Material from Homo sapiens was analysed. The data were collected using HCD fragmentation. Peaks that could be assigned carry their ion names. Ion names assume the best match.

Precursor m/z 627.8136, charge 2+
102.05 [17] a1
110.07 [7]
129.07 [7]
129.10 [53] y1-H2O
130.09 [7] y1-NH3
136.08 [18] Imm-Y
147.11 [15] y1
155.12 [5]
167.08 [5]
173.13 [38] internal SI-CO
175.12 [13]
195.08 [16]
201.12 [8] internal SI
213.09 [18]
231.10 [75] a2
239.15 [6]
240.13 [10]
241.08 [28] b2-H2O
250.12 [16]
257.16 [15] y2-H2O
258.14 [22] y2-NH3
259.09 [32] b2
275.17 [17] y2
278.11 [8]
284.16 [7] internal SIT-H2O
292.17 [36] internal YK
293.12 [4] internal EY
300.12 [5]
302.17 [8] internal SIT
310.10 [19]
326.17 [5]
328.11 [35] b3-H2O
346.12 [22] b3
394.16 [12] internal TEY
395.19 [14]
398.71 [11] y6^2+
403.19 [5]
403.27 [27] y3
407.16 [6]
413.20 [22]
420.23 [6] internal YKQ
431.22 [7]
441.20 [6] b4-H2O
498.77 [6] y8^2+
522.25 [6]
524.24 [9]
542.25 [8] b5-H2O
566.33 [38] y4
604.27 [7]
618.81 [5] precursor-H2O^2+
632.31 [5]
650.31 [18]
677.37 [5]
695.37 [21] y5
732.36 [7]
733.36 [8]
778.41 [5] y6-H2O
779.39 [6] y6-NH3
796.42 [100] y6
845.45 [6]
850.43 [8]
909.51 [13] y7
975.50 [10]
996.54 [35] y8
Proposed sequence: EESITEYKQK (0.99)
Mods: none; Intensity explained: 73%; Bond coverage: 8 of 9; From protein: Beta-casein (CSN2, P05814); Measured neutral mass: 1253.613 Da